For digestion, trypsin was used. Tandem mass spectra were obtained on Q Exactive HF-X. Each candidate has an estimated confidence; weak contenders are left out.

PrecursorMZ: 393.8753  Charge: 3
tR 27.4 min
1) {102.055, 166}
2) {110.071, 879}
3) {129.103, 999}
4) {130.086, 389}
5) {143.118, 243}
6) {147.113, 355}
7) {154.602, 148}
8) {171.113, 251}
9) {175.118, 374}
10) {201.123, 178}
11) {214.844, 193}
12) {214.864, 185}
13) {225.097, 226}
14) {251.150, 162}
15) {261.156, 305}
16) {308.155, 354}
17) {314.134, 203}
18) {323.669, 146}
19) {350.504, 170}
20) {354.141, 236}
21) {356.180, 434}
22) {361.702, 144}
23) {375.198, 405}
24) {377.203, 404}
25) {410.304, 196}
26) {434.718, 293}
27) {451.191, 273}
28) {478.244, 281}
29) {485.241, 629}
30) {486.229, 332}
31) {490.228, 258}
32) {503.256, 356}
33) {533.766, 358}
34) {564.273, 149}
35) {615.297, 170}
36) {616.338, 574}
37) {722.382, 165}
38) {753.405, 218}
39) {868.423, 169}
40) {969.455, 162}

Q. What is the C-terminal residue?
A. Residue: lysine (K).

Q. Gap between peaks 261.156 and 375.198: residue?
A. The step is 114.042; asparagine (N) has residue mass 114.043 and matches it.

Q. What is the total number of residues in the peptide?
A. The peptide is 11 residues long.

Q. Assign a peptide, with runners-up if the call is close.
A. LPTDHLQNGGK
ID confidence: 99%
Lower-ranked matches: n/a

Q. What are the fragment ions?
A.
129.103 → y1-H2O
110.071 → Imm-H
485.241 → y9(2+)
616.338 → y6
356.180 → y10(3+)
375.198 → y4
377.203 → y7(2+)
130.086 → y1-NH3
533.766 → y10(2+)
503.256 → y5
147.113 → y1
486.229 → y5-NH3
261.156 → y3
434.718 → y8(2+)
451.191 → PTDH internal
354.141 → TDH internal
753.405 → y7
314.134 → PTD internal
868.423 → y8
251.150 → HL internal
564.273 → b5